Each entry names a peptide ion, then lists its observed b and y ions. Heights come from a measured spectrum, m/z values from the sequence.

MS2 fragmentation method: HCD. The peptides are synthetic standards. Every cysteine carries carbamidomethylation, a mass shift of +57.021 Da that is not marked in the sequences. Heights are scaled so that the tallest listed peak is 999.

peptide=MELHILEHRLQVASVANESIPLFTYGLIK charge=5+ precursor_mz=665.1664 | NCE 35
147.113 [805][y1] 187.144 [205][y3++] 260.197 [327][y2] 261.090 [135][b2] 430.302 [218][y4] 502.255 [85][b8++]
511.233 [288][b4] 524.289 [219][b13+++] 526.313 [999][y9++] 553.300 [223][b14+++] 586.322 [118][b15+++] 624.317 [321][b5]
691.030 [126][b18+++] 694.413 [379][y6] 700.877 [264][b11++] 737.401 [303][b6] 750.411 [325][b12++] 785.930 [422][b13++]
829.446 [779][b14++] 841.482 [941][y7] 862.474 [200][y23+++] 878.980 [339][b15++] 914.499 [673][b16++] 954.566 [247][y8]
971.520 [430][b17++] 1051.619 [881][y9]

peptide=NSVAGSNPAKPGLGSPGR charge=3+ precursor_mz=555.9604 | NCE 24
175.119 [1][y1] 202.082 [108][b2] 232.140 [1][y2] 301.151 [167][b3] 329.193 [7][y3] 370.706 [42][y8++]
372.188 [49][b4] 416.225 [5][y4] 429.209 [7][b5] 434.754 [13][y9++] 463.738 [2][b10++] 470.272 [3][y10++]
473.247 [28][y5] 516.241 [4][b6] 518.799 [125][y11++] 575.820 [47][y12++] 586.331 [4][y6] 619.336 [58][y13++]
630.284 [7][b7] 643.352 [10][y7] 647.847 [427][y14++] 683.365 [999][y15++] 727.337 [1][b8] 732.900 [280][y16++]
740.405 [124][y8] 776.416 [21][y17++] 798.374 [10][b9] 868.500 [6][y9] 926.469 [4][b10] 939.537 [2][y10]
1036.590 [7][y11] 1080.543 [1][b12]

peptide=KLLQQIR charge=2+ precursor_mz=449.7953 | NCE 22
175.119 [185][y1] 242.186 [264][b2] 272.664 [4][y4++] 288.203 [61][y2] 329.206 [32][y5++] 355.270 [120][b3]
385.748 [69][y6++] 416.262 [143][y3] 483.329 [23][b4] 544.320 [326][y4] 611.388 [21][b5] 657.404 [999][y5]
724.472 [74][b6] 770.488 [847][y6]

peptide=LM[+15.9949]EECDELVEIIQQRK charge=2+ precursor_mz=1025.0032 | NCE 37
147.113 [33][y1] 261.127 [567][b2] 303.214 [174][y2] 390.169 [335][b3] 431.272 [202][y3] 519.212 [151][b4]
559.331 [637][y4] 672.415 [649][y5] 679.243 [37][b5] 785.499 [626][y6] 794.270 [50][b6] 914.542 [999][y7]
923.312 [67][b7] 1013.610 [819][y8] 1036.396 [28][b8] 1126.694 [482][y9] 1255.737 [395][y10] 1264.507 [21][b10]
1370.764 [315][y11] 1530.794 [322][y12] 1659.837 [87][y13] 1788.880 [94][y14]